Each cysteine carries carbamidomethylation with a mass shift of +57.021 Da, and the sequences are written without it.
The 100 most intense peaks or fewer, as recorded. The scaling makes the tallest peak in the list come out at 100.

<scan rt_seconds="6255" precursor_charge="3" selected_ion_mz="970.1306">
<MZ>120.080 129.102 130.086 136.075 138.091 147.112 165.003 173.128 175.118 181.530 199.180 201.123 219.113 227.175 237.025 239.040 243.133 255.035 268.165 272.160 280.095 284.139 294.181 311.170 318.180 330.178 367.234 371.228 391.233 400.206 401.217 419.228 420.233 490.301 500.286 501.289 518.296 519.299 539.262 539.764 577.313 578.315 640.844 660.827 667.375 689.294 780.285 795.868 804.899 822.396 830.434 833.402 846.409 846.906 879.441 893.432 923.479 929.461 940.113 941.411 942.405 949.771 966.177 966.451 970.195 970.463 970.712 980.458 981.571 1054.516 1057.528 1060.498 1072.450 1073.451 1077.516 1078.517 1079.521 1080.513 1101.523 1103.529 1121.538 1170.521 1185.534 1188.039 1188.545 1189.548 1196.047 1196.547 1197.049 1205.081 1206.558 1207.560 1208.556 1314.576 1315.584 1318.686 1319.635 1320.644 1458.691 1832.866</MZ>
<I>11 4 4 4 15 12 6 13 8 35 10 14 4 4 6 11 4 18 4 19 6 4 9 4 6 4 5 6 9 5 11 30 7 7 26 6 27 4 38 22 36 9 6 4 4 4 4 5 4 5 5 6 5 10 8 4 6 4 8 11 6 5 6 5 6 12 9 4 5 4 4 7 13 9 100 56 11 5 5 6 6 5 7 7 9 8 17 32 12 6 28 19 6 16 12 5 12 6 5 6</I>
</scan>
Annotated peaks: y1 147.11, y2 294.18, y4 577.31, y6 822.40, y7 893.43, y8 980.46, y9 1077.52, y9^2 539.26, y10 1206.56, y11 1319.64, y21^2 1196.05, b2 201.12, b3 272.16, b4 419.23, b5 518.30, b14 1458.69, y1-H2O 129.10, y1-NH3 130.09, y9-NH3 1060.50, b4-H2O 401.22, b5-H2O 500.29, a2 173.13, a4 391.23, a5 490.30, int(AF) 219.11, int(LE) 243.13, int(PW) 284.14, int(VAF) 318.18, imm F 120.08, b4 13C 420.23, b5-H2O 13C 501.29, b5 13C 519.30, y9^2 13C 539.76, y4 13C 578.32, y9 13C 1078.52, y9 13C2 1079.52, y21^2 13C 1196.55, y21^2 13C2 1197.05, y10 13C 1207.56, y10 13C2 1208.56, y11 13C 1320.64
Call: TVAFVPISGWNGDNMLEPSANMPWFK, 99%
PTMs: none
Elemental formula: C134H194N32O37S2
Monoisotopic mass: 2907.3724 Da
Precursor mass error: -0.8 ppm
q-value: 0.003
Termini: one end was not made by the enzyme
Order taken from the database: T1-V2, P6-N14, N21-M22, P23-W24

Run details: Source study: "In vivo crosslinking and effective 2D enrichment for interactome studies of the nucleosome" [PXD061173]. Source organism: Homo sapiens. Protease: trypsin. Instrument: Orbitrap Eclipse (fragmentation by HCD).